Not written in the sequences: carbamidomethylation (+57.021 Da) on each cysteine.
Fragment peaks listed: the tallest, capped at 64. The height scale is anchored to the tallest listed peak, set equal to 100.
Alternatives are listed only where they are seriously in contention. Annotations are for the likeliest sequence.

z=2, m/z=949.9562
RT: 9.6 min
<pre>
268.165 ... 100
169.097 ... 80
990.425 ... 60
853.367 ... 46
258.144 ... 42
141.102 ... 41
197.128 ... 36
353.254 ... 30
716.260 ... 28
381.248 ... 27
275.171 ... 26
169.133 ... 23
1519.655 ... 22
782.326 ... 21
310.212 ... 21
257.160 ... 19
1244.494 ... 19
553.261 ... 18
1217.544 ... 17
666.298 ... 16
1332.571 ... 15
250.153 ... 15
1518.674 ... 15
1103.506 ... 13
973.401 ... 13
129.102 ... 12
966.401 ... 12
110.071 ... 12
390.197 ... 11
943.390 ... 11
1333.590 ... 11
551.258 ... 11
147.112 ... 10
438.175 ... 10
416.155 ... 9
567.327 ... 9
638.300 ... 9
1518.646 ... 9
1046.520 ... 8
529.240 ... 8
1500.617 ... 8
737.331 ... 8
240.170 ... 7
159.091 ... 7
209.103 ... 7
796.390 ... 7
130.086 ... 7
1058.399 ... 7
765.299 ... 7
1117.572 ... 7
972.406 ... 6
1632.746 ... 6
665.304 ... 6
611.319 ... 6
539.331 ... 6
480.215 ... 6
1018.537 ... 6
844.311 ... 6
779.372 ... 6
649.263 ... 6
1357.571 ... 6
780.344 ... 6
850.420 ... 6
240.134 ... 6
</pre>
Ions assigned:
268.165,b3
169.097,b2
990.425,y8
853.367,y7
258.144,y2-NH3
141.102,a2
197.128,internal PV
353.254,a4
381.248,b4
275.171,y2
169.133,internal PV-CO
782.326,y6
310.212,internal PVI
257.160,y2-H2O
553.261,y4
1217.544,y10
1332.571,y11
250.153,b3-H2O
1518.674,y12
1103.506,y9
973.401,y8-NH3
129.102,y1-H2O
110.071,imm H
390.197,y3
147.112,y1
416.155,internal WDN
567.327,b5
529.240,internal IWDN
240.170,a3
159.091,imm W
209.103,internal HA
796.390,b7
130.086,y1-NH3
765.299,y6-NH3
1117.572,b10
972.406,y8-H2O
665.304,b12-NH3++
611.319,internal PVIWD
539.331,a5
480.215,internal DNIH
779.372,b7-NH3
Rank 1: APVIWDNIHANDYDQK
Confidence in the match: 0.99
PTMs: none
Calculated mass: 1897.8959 Da
Bonds covered: 13 of 15
Observed mass: 1897.898 Da
Order taken from the database: A1-P2, N11-D12

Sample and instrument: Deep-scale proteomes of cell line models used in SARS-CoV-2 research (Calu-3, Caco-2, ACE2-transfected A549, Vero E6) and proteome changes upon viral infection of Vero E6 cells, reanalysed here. Proteolysis: trypsin. Instrument: Orbitrap Fusion Lumos.